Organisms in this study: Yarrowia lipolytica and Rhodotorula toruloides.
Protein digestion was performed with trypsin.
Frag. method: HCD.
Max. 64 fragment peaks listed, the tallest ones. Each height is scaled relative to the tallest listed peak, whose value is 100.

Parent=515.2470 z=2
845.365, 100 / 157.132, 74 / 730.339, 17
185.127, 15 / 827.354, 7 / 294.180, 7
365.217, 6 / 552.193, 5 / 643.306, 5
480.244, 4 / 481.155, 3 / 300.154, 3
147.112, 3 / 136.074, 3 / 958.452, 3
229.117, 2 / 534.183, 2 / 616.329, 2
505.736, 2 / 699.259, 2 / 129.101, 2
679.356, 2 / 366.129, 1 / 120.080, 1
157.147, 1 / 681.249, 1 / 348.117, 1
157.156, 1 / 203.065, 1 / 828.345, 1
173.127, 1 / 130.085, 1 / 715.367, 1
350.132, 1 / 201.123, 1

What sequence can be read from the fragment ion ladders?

The precursor has m/z 515.2470 and charge 2+, which gives a neutral mass of 1028.479 Da.

y series | from C-terminus | start H2O + H+ (19.018):
y1 147.112: +128.094 = K
y2 294.180: +147.068 = F
y3 365.217: +71.037 = A
y4 480.244: +115.027 = D
y5 643.306: +163.062 = Y
y6 730.339: +87.033 = S
y7 845.365: +115.026 = D
y8 958.452: +113.087 = L/I
The last y ion falls 71.03 short of MH+, which corresponds to A

b fragments, read from the N-terminus, starting with one proton (1.007):
b2 185.127: +184.120 = perhaps A + L/I (order unknown)
b3 300.154: +115.027 = D

Peptide matched to the spectrum: AIDSYDAFK, computed mass 1028.481 Da. These steps cannot tell L from I.

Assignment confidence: almost certain
Assignments: 845.365 y7, 157.132 a2, 730.339 y6, 185.127 b2, 827.354 y7-H2O, 294.180 y2, 365.217 y3, 643.306 y5, 480.244 y4, 481.155 internal DSYD, 300.154 b3, 147.112 y1, 136.074 Imm-Y, 958.452 y8, 229.117 internal ID, 129.101 y1-H2O, 366.129 internal DSY, 120.080 Imm-F, 348.117 internal DSY-H2O, 203.065 internal DS, 828.345 y7-NH3, 130.085 y1-NH3, 350.132 internal YDA, 201.123 internal ID-CO